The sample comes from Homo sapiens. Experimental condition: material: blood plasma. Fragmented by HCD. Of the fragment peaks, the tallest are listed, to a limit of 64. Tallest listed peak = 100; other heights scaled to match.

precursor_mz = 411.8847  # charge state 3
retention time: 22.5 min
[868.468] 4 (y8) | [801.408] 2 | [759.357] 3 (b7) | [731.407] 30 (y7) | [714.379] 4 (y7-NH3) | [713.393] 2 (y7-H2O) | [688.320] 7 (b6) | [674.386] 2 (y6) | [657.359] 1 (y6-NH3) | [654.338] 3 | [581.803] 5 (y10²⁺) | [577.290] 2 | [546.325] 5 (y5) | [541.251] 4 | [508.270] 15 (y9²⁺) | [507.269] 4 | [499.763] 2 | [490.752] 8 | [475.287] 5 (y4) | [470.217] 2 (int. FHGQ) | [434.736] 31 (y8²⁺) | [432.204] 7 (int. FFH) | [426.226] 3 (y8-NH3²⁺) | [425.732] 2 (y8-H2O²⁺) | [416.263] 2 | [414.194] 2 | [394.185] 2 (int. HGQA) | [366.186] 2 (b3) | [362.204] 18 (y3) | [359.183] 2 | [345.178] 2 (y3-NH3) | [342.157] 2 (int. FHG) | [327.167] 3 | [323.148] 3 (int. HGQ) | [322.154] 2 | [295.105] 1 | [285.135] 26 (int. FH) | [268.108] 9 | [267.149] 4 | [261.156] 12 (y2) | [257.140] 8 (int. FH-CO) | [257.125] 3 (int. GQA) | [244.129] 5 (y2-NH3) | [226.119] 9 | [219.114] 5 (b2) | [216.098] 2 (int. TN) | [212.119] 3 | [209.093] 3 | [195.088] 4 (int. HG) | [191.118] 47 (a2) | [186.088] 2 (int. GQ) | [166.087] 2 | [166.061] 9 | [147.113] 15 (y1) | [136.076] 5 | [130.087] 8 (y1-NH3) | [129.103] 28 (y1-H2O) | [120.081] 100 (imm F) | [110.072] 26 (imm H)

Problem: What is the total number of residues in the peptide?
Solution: 11 residues long.

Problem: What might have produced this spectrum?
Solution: AFFHGQALTNK (prob. 0.99)

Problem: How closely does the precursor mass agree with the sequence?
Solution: Taking 411.8840 as the calculated m/z, the error equals +1.7 ppm.

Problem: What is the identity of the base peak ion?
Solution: The peak at m/z 120.081 is the ion imm F, which here means the immonium ion of phenylalanine.